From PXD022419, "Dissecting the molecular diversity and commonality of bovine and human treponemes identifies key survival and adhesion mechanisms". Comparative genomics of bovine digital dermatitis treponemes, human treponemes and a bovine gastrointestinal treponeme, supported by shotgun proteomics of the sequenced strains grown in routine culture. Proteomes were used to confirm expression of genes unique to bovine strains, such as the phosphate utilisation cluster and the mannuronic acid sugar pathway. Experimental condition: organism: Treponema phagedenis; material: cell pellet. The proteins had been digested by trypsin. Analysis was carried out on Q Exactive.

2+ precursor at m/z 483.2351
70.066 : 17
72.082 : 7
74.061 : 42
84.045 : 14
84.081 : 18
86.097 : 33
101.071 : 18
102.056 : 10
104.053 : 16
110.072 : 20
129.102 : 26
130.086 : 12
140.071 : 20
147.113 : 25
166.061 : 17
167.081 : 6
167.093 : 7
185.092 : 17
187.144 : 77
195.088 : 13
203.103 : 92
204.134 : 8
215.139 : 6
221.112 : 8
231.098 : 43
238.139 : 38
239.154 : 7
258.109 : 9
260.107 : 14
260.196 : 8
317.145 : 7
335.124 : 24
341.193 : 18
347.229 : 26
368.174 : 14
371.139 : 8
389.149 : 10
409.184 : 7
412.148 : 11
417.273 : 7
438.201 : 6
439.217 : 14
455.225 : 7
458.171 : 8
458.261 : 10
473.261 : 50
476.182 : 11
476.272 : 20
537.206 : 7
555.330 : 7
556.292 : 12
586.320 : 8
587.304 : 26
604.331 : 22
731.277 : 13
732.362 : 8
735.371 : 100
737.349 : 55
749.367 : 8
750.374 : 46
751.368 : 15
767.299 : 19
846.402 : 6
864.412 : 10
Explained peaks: 147.113 = y1+, 260.196 = y2+, 347.229 = y3+, 476.272 = y4+, 604.331 = y5+, 735.371 = y6+, 864.412 = y7+, 231.098 = b2+, 129.102 = y1-H2O+, 130.086 = y1-NH3+, 458.261 = y4-H2O+, 586.320 = y5-H2O+, 587.304 = y5-NH3+, 846.402 = y7-H2O+, 74.061 = a1+, 203.103 = a2+, 371.139 = int(EMQ-H2O), 389.149 = int(EMQ), 476.182 = int(MQES), 84.045 = E-H2O immonium, 84.081 = K-NH3 immonium, 86.097 = L/I immonium, 101.071 = Q immonium, 102.056 = E immonium, 104.053 = M immonium
Candidate: TEMQESLK [0.99]
Modifications: none
Precursor error: +2.2 ppm
Protein: ATP-dependent protease ATPase subunit HslU (hslU, A0A0B7GV17)
Stretches of unproven order: none